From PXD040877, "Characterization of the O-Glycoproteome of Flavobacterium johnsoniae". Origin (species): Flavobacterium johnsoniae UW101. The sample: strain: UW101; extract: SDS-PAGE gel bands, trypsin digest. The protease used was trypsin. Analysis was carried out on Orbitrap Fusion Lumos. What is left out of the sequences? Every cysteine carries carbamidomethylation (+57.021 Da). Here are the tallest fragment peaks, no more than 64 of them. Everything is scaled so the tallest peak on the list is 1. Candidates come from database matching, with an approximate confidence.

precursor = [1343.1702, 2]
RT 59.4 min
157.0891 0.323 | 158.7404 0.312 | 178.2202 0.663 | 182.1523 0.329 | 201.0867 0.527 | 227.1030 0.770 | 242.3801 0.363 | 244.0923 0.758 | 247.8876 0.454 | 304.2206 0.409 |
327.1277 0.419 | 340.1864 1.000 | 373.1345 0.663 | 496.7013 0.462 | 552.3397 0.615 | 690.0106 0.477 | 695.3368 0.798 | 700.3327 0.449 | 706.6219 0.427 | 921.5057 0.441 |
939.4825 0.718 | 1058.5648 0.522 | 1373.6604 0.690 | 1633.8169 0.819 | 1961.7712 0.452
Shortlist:
#1 GDAEQPELVIFIDEAHLIFNEASK, 0.90
PTMs: none | Elemental formula: C121H185N29O40 | Theoretical neutral mass: 2684.3334 Da | Precursor error: -2.8 ppm | Explained intensity: 46% | Bond coverage: 7 of 23 | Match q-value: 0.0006 | Protein match: Helicase HerA-like C-terminal domain-containing protein (Fjoh_0494, A5FMP5) | Position in protein: 278-301 | Organism: Flavobacterium johnsoniae | Residues whose order the peaks leave open: G1-A3, Q5-I10, F11-I12, D13-A15, F19-K24
Fragment annotation:
340.19,internal PEL
1633.82,y14+
695.34,y6+
244.09,b3+
1373.66,y12+
373.13,b4+
552.34,internal PELVI
1058.56,y9+
921.51,y8+